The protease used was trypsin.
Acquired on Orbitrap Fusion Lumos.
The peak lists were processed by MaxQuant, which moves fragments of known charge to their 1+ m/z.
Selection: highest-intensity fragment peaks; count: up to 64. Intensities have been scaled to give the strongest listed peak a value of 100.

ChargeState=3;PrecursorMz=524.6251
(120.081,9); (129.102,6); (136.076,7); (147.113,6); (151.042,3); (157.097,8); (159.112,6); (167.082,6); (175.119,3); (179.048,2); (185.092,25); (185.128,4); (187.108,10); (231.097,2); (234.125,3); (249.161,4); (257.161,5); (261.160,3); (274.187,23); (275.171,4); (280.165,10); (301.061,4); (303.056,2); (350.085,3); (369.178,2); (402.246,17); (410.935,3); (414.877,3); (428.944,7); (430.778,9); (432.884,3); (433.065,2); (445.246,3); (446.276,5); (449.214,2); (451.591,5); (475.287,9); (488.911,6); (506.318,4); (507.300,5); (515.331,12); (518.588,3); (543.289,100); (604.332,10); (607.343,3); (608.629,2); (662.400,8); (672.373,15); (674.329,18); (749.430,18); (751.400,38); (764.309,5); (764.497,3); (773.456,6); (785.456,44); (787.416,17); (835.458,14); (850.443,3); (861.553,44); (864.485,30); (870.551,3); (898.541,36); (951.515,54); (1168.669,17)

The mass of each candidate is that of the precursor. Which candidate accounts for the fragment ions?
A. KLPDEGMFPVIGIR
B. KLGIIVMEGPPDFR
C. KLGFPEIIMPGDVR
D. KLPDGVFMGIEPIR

Answer: C

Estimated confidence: almost certain
Ions assigned: 175.119: y1, 274.187: y2, 543.289: y5, 674.329: y6, 787.416: y7, 446.276: b4, 672.373: b6, 785.456: b7, 898.541: b8, 257.161: y2-NH3, 870.551: a8, 369.178: int(PGDV), 120.081: Imm-F